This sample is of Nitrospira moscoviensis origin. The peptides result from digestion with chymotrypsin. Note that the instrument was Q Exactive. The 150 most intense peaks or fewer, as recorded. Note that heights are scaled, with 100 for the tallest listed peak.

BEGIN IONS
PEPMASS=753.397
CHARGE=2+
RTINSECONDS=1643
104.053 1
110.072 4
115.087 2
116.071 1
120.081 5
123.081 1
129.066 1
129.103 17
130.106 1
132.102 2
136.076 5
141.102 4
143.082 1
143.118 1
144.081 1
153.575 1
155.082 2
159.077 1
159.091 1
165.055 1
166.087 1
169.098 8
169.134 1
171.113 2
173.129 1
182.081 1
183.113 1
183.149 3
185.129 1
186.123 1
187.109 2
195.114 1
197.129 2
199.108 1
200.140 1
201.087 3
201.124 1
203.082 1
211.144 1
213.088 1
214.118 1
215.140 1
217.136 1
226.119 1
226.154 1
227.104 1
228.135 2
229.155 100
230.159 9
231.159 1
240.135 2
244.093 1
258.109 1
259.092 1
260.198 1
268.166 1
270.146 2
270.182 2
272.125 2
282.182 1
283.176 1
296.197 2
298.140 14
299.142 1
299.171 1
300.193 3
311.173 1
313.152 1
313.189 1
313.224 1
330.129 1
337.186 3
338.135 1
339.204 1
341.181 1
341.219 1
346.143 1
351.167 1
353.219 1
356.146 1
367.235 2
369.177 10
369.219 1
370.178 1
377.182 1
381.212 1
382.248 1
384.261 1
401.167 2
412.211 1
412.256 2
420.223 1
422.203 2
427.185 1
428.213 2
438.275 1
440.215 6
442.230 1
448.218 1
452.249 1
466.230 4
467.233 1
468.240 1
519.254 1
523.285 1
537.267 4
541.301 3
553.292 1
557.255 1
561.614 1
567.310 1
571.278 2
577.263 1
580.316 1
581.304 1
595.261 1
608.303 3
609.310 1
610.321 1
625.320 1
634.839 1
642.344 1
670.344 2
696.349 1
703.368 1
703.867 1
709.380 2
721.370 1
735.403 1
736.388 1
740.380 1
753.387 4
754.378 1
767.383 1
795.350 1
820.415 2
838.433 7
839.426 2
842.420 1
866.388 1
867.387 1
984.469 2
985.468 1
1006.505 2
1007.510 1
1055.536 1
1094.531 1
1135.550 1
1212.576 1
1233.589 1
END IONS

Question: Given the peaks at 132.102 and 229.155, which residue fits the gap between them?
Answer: Here the gap is 97.053, a match for proline (P) with its residue mass of 97.053.

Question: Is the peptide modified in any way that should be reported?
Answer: No, none.

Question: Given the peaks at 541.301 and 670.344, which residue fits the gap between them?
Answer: A difference of 129.043 is observed; it matches glutamate (E), residue mass 129.043.

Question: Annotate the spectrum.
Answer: 132.102 y1 +L, 229.155 y2 +P, 300.193 y3 +A, 1094.531 y11, 171.113 b2 +LG, 270.182 b3 +V, 341.219 b4 +A, 412.256 b5 +A, 541.301 b6 +E, 670.344 b7 +E, 838.433 b9 +PA, 211.144 y2-H2O, 282.182 y3-H2O, 353.219 y4-H2O, 523.285 b6-H2O, 820.415 b9-H2O, 143.118 a2, 313.224 a4, 384.261 a5, 642.344 a7, 115.087 int AA-CO, 141.102 int PA-CO, 143.082 int AA, 169.098 int PA, 199.108 int EP-CO, 201.087 int AE, 227.104 int EP, 228.135 int GVA, 240.135 int APA, 259.092 int EE, 272.125 int AAE, 298.140 int EPA, 299.171 int GVAA, 330.129 int AEE, 337.186 int PAPA, 338.135 int EEP-H2O, 356.146 int EEP, 369.177 int APAE, 401.167 int AAEE, 427.185 int AEEP, 440.215 int PAEAA, 466.230 int PAPAE, 537.267 int PAPAEA, 230.159 y2+i, 231.159 y2+2i, 299.142 int EPA+i, 370.178 int APAE+i, 467.233 int PAPAE+i

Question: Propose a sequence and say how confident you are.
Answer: LGVAAEEPAPAEAAPL
Assignment confidence: 99%

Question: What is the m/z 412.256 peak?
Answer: Ion: b5. m/z: 412.256. Corresponds to the first 5 residues (LGVAA), charge 1+.